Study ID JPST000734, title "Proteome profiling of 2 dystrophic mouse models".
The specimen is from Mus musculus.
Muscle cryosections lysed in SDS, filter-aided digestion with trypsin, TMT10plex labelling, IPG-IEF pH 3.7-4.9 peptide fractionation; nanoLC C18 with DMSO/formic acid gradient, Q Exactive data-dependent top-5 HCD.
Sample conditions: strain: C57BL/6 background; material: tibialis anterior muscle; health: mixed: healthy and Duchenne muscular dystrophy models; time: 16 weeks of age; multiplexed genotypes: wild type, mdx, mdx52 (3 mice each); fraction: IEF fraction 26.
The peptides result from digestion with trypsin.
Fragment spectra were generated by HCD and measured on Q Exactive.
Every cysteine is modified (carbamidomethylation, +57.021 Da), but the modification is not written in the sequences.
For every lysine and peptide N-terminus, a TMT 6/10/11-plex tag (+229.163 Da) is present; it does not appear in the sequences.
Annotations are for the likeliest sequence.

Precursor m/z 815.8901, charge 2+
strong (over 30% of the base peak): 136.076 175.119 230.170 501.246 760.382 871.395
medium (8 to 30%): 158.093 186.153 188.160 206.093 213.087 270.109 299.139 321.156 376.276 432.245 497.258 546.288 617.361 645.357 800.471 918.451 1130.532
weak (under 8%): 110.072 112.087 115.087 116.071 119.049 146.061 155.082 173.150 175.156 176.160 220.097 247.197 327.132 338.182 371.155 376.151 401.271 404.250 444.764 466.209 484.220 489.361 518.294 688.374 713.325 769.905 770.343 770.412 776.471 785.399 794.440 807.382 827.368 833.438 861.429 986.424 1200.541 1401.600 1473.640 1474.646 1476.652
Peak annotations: 112.087 [immonium R-17], 136.076 [immonium Y], 155.082 [int(GP)], 158.093 [y1-17], 175.119 [y1], 213.087 [int(PD)], 230.170 [cleaved tag], 270.109 [int(GPD)], 299.139 [int(YY-28)], 321.156 [y2-17], 327.132 [int(YY)], 338.182 [y2], 371.155 [int(DTGP)], 376.151 [int(PDY)], 404.250 [a1], 432.245 [b1], 484.220 [y3-17], 501.246 [y3], 518.294 [a2], 546.288 [b2], 617.361 [a3], 645.357 [b3], 713.325 [y5], 760.382 [b4], 770.343 [y6], 807.382 [precursor-17^2], 833.438 [a5], 861.429 [b5], 871.395 [y7], 918.451 [b6], 986.424 [y8], 1130.532 [b8]
Top candidate: W[Oxidation]NVDTGPDYYR
ID confidence: highly likely, 90%
Lower-ranked matches: none
Chemical formula: C71[13C]4H104N17[15N]O23
Monoisotopic mass: 1629.7626 Da
Mass error: +1.9 ppm
Share of listed intensity explained: 74%
Precursor neutral mass: 1629.766 Da
Order not shown by the fragments: P7-D8